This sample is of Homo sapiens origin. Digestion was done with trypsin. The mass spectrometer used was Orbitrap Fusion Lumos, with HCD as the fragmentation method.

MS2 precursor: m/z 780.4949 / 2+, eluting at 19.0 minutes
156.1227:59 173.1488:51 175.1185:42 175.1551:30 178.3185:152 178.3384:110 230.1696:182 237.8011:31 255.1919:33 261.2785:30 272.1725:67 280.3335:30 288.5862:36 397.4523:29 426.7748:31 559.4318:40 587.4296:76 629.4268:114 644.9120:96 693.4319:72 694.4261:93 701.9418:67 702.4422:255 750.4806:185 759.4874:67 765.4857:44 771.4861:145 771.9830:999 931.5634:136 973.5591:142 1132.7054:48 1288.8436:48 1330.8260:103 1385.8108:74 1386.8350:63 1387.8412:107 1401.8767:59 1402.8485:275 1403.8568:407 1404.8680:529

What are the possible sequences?
[+229.1629]-K[+229.1629]SQEK[+229.1629]PR
Posterior probability: 85%
Next best: anything else (15%)

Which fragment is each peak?
  771.9830 p-NH3^2
  230.1696 cleaved tag
  771.4861 p-H2O^2
  973.5591 y6
  931.5634 b4
  629.4268 y3
  644.9120 b5^2
  587.4296 b1
  693.4319 b6^2
  272.1725 y2
  1288.8436 b5
  175.1185 y1
  559.4318 a1

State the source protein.
Aspartate--tRNA ligase, cytoplasmic (DARS1, P14868), residues 9 to 15.

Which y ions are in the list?
y1, y2, y3 and y6.